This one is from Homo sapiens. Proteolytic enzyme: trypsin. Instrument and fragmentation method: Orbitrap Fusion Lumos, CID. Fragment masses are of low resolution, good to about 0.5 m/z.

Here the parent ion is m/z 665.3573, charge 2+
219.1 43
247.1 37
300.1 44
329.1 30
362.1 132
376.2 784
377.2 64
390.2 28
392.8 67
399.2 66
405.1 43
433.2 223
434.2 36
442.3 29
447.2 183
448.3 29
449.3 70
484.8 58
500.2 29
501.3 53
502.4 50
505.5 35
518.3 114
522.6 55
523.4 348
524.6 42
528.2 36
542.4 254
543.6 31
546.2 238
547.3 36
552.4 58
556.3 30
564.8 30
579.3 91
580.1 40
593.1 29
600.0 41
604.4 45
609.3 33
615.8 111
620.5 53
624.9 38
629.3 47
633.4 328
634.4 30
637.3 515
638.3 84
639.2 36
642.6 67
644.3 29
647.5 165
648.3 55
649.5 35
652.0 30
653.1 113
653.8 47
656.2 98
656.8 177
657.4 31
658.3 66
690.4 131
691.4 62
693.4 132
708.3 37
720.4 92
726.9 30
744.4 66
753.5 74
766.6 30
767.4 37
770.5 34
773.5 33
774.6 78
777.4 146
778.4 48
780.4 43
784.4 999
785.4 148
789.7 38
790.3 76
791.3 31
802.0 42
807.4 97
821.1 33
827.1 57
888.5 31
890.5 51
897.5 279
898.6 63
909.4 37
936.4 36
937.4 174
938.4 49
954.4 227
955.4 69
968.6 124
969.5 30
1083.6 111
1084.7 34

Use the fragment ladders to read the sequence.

With a charge of 2+, the precursor at m/z 665.3573 amounts to 1328.700 Da as a neutral molecule.

y series, C-terminal end first, starting from the mass of water plus a proton (19.018):
y1 376.2: +357.2 = K(+229.16)
y2 523.4: +147.2 = F
y3 637.3: +113.9 = N
y4 784.4: +147.1 = perhaps F, or M(+15.99)
y5 897.5: +113.1 = L/I
y6 968.6: +71.1 = A
y7 1083.6: +115.0 = D
From the final y ion to the whole peptide (MH+): 246.1 = perhaps D + M, or F + V, or M(+15.99) + V (order unknown)

b ions in order from the N-terminus, measured from a proton (1.007):
b2 247.1: +246.1 = perhaps D + M, or F + V, or M(+15.99) + V (order unknown)
b3 362.1: +115.0 = D
b4 433.2: +71.1 = A
b5 546.2: +113.0 = L/I
b6 693.4: +147.2 = perhaps F, or M(+15.99)
b7 807.4: +114.0 = N
b8 954.4: +147.0 = F
From: last b ion; to: whole peptide (MH+ - H2O); difference: 357.3 = K(+229.16)

Reading, N- to C-terminus: {246.1}DAL{147.2}NFK[TMT6plex] (unresolved stretches are given as masses). Leu and Ile weigh the same, so both are written L.

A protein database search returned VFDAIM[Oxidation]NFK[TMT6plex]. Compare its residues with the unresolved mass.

246.1: VF, 246.137 by calculation
147.2: M[Oxidation], 147.035 by calculation
Total: 1328.700 Da calculated, 1328.700 Da from the precursor.

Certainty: 0.99
Peaks accounted for: 784.4 -> y4; 376.2 -> y1; 637.3 -> y3; 523.4 -> y2; 897.5 -> y5; 542.4 -> y7++; 546.2 -> b5; 954.4 -> b8; 433.2 -> b4; 937.4 -> b8-NH3; 785.4 -> y4 isotope; 362.1 -> b3; 693.4 -> b6; 968.6 -> y6; 518.3 -> a5; 615.8 -> y8++; 1083.6 -> y7; 656.2 -> p-H2O++; 807.4 -> b7; 638.3 -> y3 isotope; 790.3 -> b7-NH3; 955.4 -> b8 isotope; 377.2 -> y1 isotope; 898.6 -> y5 isotope; 938.4 -> b8-NH3 isotope; 219.1 -> a2; 247.1 -> b2; 767.4 -> y4-NH3; 936.4 -> b8-H2O; 547.3 -> b5 isotope; 434.2 -> b4 isotope; 1084.7 -> y7 isotope; 791.3 -> b7-NH3 isotope; 969.5 -> y6 isotope